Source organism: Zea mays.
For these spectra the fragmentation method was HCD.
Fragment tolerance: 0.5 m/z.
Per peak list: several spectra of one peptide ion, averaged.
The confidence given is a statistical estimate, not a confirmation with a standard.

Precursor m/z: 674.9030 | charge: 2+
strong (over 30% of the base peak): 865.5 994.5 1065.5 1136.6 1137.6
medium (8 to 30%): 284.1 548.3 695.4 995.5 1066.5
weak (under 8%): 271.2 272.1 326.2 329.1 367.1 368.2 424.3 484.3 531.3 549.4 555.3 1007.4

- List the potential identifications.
  LVAAEGLFLFLR (99%)

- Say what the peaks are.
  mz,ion
548.3,y4
695.4,y5
865.5,y7
994.5,y8
1065.5,y9
1136.6,y10
284.1,b3
484.3,b5
271.2,y2-NH3
531.3,y4-NH3
549.4,y4 iso1
995.5,y8 iso1
1066.5,y9 iso1
1137.6,y10 iso1

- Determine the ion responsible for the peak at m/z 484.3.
  It is b5 at m/z 484.3: the first 5 residues (LVAAE), charge 1+.

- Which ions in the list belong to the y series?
  y4, y5, y7, y8, y9 and y10.

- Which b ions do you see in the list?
  b3 and b5.